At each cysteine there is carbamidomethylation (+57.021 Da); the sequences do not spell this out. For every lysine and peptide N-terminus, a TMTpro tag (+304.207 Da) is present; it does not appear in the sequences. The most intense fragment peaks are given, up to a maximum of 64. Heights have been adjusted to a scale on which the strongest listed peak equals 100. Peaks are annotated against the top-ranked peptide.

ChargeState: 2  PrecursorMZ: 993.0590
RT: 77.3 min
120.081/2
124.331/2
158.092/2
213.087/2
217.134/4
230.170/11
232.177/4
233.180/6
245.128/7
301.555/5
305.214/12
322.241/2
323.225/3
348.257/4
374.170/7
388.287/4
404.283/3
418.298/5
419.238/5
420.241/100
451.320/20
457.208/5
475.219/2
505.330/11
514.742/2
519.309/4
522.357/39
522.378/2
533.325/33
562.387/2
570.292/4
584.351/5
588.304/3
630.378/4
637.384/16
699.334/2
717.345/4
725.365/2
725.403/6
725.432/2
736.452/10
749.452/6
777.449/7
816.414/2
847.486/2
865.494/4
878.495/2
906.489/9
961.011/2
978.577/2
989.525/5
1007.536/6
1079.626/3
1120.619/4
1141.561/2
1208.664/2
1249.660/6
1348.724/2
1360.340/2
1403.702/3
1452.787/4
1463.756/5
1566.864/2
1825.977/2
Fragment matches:
451.32  y1
522.36  y2
637.38  y3
736.45  y4
865.49  y5
978.58  y6
1079.63  y7
1208.66  y8
1452.79  y10
420.24  b1
533.33  b2
630.38  b3
777.45  b4
906.49  b5
1007.54  b6
1120.62  b7
1249.66  b8
1348.72  b9
1463.76  b10
847.49  y5-H2O
989.53  b6-H2O
505.33  a2
749.45  a4
878.50  a5
217.13  internal PF-CO
245.13  internal PF
374.17  internal PFE
475.22  internal PFET
588.30  internal PFETL
717.35  internal PFETLE
120.08  imm F
305.21  cleaved tag
Likeliest peptide: DLPFETLEVDAK, 99%
Formula: C78[13C]14H147N15[15N]4O28; Calculated mass: 1984.1014 Da; Mass error: +1.0 ppm; Intensity explained: 76%; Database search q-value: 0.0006; Species: Rattus norvegicus; Observed mass: 1984.103 Da; Stretches of unproven order: none

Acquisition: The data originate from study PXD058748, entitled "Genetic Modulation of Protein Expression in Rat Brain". Sample organism: Rattus norvegicus. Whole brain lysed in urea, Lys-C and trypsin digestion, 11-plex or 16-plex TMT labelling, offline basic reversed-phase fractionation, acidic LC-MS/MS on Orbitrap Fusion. The protease here was trypsin. Instrument = Orbitrap Fusion; fragmentation = HCD.